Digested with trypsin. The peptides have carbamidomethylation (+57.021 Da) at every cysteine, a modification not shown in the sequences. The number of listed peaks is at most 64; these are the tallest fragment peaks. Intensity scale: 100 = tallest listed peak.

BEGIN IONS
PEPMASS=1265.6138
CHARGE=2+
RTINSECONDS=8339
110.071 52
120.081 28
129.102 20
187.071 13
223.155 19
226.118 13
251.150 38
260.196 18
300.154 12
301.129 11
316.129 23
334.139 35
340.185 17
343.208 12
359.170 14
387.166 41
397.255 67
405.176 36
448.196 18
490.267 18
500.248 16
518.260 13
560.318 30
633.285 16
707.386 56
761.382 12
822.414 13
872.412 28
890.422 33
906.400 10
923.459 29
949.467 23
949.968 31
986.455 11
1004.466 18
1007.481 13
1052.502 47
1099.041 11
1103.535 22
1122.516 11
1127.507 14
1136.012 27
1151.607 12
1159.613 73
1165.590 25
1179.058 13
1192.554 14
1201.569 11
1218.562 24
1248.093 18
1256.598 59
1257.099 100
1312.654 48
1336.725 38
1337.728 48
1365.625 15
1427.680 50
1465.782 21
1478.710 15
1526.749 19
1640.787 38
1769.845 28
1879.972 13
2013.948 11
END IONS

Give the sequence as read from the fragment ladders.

A neutral mass of 2529.213 Da follows from the precursor at m/z 1265.6138 with charge 2+.

The y series goes from the C-terminus, and its starting value is water plus a proton (19.018):
y2 260.196: +241.178 = a gap consistent with K + L/I
y3 397.255: +137.059 = H
y4 560.318: +163.063 = Y
y5 707.386: +147.068 = F
y6 822.414: +115.028 = D
y7 923.459: +101.045 = T
y8 1052.502: +129.043 = E
y9 1165.590: +113.088 = L/I
y10 1312.654: +147.064 = F
y11 1427.680: +115.026 = D
y12 1526.749: +99.069 = V
y13 1640.787: +114.038 = N
y14 1769.845: +129.058 = E
Mass difference, last y ion to MH+: 760.38 = residues left unassigned

Series: b; read from: N-terminus; start: a proton (1.007):
b 187.071: +186.064 = a gap consistent with W, or A + D, or E + G
b 334.139: +147.068 = F
b 405.176: +71.037 = A
b 518.260: +113.084 = L/I
b 633.285: +115.025 = D
b 761.382: +128.097 = K
b 890.422: +129.040 = E
b 1004.466: +114.044 = N
b 1103.535: +99.069 = V
b 1218.562: +115.027 = D
b 1365.625: +147.063 = F
b 1478.710: +113.085 = L/I

These steps get as far as <gap 186.064>FALDKENVDFLETDFYH<gap 241.178>, leaving the gaps open. L stands for leucine or isoleucine, which have the same mass.

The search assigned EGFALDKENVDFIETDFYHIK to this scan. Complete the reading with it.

EG accounts for the 186.064 gap (calc. 186.064).
IK accounts for the 241.178 gap (calc. 241.179).
The peptide's calculated mass is 2529.206 Da.

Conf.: 99%
Labelled peaks: 110.071 is Imm-H | 120.081 is Imm-F | 129.102 is y1-18 | 187.071 is b2 | 223.155 is int HI-28 | 251.150 is int HI | 260.196 is y2 | 300.154 is int ALD | 301.129 is int YH | 316.129 is b3-18 | 334.139 is b3 | 387.166 is b4-18 | 397.255 is y3 | 405.176 is b4 | 448.196 is int FYH | 490.267 is a5 | 500.248 is b5-18 | 518.260 is b5 | 560.318 is y4 | 633.285 is b6 | 707.386 is y5 | 761.382 is b7 | 822.414 is y6 | 872.412 is b8-18 | 890.422 is b8 | 923.459 is y7 | 949.467 is y15^2 | 949.968 is y15^2 13C | 986.455 is b9-18 | 1004.466 is b9 | 1052.502 is y8 | 1099.041 is y18^2 | 1103.535 is b10 | 1127.507 is b19-17^2 | 1136.012 is b19^2 | 1165.590 is y9 | 1192.554 is b20^2 | 1218.562 is b11 | 1256.598 is precursor-18^2 | 1257.099 is precursor-17^2 | 1312.654 is y10 | 1365.625 is b12 | 1427.680 is y11 | 1478.710 is b13 | 1526.749 is y12 | 1640.787 is y13 | 1769.845 is y14